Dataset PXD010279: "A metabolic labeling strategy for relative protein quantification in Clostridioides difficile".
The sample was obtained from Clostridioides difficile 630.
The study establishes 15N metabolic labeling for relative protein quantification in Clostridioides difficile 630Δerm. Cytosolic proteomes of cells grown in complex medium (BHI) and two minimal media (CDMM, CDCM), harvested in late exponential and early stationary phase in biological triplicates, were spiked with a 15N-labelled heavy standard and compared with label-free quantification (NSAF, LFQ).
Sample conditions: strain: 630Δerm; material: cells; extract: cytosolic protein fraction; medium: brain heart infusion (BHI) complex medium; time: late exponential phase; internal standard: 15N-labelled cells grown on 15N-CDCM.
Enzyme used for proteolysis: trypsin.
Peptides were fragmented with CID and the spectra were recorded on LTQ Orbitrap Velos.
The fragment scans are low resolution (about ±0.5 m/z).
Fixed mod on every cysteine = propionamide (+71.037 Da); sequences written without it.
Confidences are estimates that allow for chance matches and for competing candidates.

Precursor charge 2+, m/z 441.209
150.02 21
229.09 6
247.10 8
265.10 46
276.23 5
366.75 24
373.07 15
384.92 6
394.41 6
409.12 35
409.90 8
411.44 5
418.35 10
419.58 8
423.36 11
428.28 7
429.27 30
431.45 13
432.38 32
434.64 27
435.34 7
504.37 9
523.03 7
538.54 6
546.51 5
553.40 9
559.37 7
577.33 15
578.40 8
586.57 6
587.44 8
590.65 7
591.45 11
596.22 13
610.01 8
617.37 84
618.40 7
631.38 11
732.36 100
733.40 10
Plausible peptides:
- M[+15.9949]KDLLDM - 99%
Calculated mass: 880.4034 Da | Matched intensity: 54% | Backbone bonds with an ion: 4 of 6 | Protein match: Precursor of the S-layer proteins (slpA, Q183M8) | Protein positions: 713-719 | Measured neutral mass: 880.403 Da | Order not fixed by the main ion series: M1-K2, D3-L4
Labelled peaks: 150.02 is y1, 247.10 is y2-H2O, 265.10 is y2, 276.23 is b2, 366.75 is b6++, 373.07 is b3-H2O, 432.38 is precursor-H2O++, 504.37 is b4, 617.37 is b5, 618.40 is b5 isotope, 732.36 is b6, 733.40 is b6 isotope